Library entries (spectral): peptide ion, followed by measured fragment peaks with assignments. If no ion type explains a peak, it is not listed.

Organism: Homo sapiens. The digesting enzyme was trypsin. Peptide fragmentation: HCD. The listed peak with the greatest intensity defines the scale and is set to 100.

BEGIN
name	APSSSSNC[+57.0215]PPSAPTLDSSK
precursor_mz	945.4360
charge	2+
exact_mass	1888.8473
mass/charge,rel_int,Ion
130.086,4.0,y1-NH3
141.102,7.8,a2
147.113,8.2,y1
169.097,6.7,b2
234.145,6.8,y2
321.177,13.8,y3
325.153,3.9,b4-H2O
343.161,4.1,b4
353.182,4.4,internal-PPSA
436.207,14.3,y4
560.234,3.9,internal-PSSSSN
631.266,5.9,b7
747.391,45.3,y7
763.301,6.1,a8
791.297,13.4,b8
818.422,7.4,y8
1002.500,23.8,y10
1081.538,7.5,y11-H2O
1099.564,100.0,y11
1259.589,13.5,y12
END
How sure: almost certain, 99%